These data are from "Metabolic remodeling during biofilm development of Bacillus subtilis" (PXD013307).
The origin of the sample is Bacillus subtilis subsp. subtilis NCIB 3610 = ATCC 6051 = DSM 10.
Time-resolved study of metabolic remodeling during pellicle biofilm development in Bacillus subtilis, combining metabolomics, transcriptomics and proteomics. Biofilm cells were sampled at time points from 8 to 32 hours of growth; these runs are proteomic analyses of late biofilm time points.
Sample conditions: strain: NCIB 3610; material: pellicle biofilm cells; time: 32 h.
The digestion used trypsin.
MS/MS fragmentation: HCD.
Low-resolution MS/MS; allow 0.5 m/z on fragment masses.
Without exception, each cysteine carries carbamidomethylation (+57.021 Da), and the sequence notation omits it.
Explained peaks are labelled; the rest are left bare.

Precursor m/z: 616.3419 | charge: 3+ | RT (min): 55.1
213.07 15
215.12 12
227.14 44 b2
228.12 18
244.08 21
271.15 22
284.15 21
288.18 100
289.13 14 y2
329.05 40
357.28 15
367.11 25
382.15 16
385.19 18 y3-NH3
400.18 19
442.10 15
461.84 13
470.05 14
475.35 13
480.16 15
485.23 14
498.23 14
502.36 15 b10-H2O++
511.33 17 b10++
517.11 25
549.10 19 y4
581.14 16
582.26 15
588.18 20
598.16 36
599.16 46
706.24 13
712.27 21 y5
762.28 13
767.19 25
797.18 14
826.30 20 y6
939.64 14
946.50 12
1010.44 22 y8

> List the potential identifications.
#1 IILPDATIALNYM(ox)LNR	99%

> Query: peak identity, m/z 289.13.
The peak at m/z 289.13 is assigned to y2, which represents the last 2 residues (NR), charge 1+.

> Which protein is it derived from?
Adenylosuccinate lyase (purB, P12047), residues 311 to 326.

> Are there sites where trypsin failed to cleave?
No, none.

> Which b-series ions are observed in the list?
b2 and b10.